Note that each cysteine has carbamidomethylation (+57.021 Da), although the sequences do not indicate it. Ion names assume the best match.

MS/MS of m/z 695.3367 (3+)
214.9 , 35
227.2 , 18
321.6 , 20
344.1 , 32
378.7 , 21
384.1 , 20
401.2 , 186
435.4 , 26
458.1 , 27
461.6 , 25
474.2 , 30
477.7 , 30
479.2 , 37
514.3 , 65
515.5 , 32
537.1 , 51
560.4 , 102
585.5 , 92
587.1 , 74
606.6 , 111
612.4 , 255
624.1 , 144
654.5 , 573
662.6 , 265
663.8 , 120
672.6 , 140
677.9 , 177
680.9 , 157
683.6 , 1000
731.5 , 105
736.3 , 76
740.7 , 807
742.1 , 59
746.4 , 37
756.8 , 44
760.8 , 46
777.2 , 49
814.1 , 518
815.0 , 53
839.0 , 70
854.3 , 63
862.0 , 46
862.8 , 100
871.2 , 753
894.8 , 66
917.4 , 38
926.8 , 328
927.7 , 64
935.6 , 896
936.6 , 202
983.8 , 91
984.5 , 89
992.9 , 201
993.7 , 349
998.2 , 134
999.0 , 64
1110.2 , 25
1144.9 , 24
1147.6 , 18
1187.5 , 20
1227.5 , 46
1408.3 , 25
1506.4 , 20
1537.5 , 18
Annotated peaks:
401.2 y_3
514.3 y_4
378.7 y_6²⁺
435.4 y_7²⁺
560.4 y_9²⁺
654.5 y_11²⁺
740.7 y_13²⁺
814.1 y_14²⁺
871.2 y_15²⁺
935.6 y_16²⁺
624.1 y_16³⁺
992.9 y_17²⁺
662.6 y_17³⁺
214.9 b_2
344.1 b_3
458.1 b_4
777.2 b_7
384.1 y_3-NH3
680.9 y_12-H2O²⁺
731.5 y_13-H2O²⁺
862.0 y_15-H2O²⁺
587.1 b_5-H2O
474.2 b_9-H2O²⁺
926.8 y_16-H2O²⁺ or y_16-NH3²⁺
984.5 y_17-NH3²⁺ or y_17-H2O²⁺
Best match: VDENM(ox)TASTYSLNKIPER [secure]
PTMs: oxidation on M5
Elemental formula: C87H142N24O33S
Intensity explained: 59%
Cleavages seen: 11 of 17
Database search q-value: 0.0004
Protein match: Protein TANC2 (TANC2, Q9HCD6)
Position in protein: 228-245
Species: Homo sapiens
Order not fixed by the main ion series: T6-A7, S8-T9, Y10-S11, N13-K14, P16-R18

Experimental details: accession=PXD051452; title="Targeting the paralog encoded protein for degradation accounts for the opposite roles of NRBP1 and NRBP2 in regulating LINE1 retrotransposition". In terms of species, the sample is from Homo sapiens. Protease used: trypsin. Fragments were measured at unit resolution, so match them within 0.5 m/z.